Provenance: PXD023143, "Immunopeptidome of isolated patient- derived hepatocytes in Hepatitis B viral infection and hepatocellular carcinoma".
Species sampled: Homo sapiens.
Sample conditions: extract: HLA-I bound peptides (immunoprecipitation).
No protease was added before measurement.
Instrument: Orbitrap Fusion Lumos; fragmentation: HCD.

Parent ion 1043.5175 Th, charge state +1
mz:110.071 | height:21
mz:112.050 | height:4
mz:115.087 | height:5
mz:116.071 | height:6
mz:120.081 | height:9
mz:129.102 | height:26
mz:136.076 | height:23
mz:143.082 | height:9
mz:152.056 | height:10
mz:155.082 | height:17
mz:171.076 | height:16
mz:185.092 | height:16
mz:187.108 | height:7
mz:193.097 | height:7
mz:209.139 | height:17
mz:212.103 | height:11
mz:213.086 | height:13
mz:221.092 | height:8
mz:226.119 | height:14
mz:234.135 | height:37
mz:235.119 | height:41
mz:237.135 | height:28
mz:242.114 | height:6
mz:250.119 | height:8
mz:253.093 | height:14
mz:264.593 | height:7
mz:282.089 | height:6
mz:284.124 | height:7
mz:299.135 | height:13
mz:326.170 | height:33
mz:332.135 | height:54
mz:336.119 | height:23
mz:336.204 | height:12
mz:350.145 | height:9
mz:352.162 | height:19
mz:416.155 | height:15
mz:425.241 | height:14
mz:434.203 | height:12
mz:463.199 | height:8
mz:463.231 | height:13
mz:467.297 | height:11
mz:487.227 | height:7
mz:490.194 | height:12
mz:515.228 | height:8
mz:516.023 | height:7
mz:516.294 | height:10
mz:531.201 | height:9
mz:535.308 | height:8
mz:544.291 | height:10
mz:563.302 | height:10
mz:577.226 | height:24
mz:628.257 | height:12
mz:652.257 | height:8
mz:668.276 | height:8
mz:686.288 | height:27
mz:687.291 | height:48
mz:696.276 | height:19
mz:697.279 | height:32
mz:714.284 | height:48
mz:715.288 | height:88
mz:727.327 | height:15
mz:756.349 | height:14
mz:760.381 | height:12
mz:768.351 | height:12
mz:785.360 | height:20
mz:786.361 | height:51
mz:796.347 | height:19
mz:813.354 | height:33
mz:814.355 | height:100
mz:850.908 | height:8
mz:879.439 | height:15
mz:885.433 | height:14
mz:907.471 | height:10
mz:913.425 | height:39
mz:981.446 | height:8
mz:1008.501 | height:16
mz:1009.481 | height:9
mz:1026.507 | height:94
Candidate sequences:
1) SPNYDHVVL	0.98
PTMs: none
Formula: C47H70N12O15
Precursor mass error: +1.8 ppm
Share of listed intensity explained: 17%
Bonds covered: 5 of 8
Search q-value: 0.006
Protein: Eukaryotic translation initiation factor 3 subunit I (EIF3I, Q13347)
Location: 238-246
Taxon: Homo sapiens
Residues whose order the peaks leave open: S1-P2, Y4-D5, V8-L9
Annotated peaks:
  110.071 imm H
  136.076 imm Y
  185.092 b2
  299.135 b3
  467.297 y4
  577.226 b5
  686.288 a6
  696.276 b6-H2O
  714.284 b6
  785.360 a7
  813.354 b7